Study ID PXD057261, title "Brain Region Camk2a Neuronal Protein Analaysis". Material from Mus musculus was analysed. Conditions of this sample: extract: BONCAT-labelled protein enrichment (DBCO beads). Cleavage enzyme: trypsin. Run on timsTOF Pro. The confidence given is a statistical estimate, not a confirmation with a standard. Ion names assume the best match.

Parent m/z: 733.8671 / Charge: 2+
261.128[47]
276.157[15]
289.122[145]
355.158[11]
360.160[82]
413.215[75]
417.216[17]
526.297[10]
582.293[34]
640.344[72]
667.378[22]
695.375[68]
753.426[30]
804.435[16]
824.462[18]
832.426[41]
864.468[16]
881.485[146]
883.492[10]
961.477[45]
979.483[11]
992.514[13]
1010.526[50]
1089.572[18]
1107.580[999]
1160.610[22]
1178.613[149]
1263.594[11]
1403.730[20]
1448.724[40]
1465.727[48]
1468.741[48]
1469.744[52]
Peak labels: y2 at 276.157, y3 at 413.215, y4 at 526.297, y5 at 640.344, y6 at 753.426, y7 at 824.462, y8 at 881.485, y9 at 1010.526, y10 at 1107.580, y11 at 1178.613, b2 at 289.122, b3 at 360.160, y8-NH3 at 864.468, y9-H2O at 992.514, y10-H2O at 1089.572, y11-H2O at 1160.610, a2 at 261.128, PEGALN internal at 582.293
Proposed peptide: (fo)-M(ox)LAPEGALNIHEK (very likely)
Modified residues: formylation on the N-terminus and oxidation on M1
Chemical formula: C63H103N17O21S
Mass error: -2.6 ppm
Backbone bonds with an ion: 10 of 12
Precursor neutral mass: 1465.720 Da